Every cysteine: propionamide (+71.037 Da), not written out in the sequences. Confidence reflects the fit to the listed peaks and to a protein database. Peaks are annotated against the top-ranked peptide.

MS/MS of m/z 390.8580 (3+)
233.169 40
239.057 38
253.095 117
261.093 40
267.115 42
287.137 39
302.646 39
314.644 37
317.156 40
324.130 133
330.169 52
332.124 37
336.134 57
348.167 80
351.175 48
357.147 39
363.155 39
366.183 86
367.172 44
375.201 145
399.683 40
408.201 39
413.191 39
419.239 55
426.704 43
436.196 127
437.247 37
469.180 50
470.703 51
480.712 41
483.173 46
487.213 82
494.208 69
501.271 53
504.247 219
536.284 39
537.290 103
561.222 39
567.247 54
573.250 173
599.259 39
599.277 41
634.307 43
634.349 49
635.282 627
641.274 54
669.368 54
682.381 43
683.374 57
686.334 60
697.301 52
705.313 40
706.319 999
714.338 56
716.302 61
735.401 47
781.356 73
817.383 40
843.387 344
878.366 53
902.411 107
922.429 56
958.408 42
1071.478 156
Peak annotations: DH internal = 253.095 | ME internal = 261.093 | y2-NH3 = 287.137 | DHA internal = 324.130 | y3 = 375.201 | y7-H2O^2 = 413.191 | y8-H2O^2 = 470.703 | y4-NH3 = 487.213 | y4 = 504.247 | b5 = 536.284 | y5 = 635.282 | y6 = 706.319 | y7 = 843.387 | y8 = 958.408 | y9 = 1071.478
Best match: VLDHAMEAER (99%)
Modified residues: none | Formula: C48H79N15O17S | Calculated mass: 1169.5499 Da | Mass error: +1.9 ppm | Matched intensity: 53% | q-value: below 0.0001 | Protein's organism: Homo sapiens | Order not shown by the fragments: A8-R10

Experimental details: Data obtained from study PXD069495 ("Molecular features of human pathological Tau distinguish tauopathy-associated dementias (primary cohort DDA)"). The sample was prepared from Homo sapiens. Experimental condition: material: cerebral cortex; clinical group: chronic traumatic encephalopathy; extract: sarkosyl-insoluble fraction. Cleavage enzyme: trypsin. Note that the instrument was timsTOF Pro.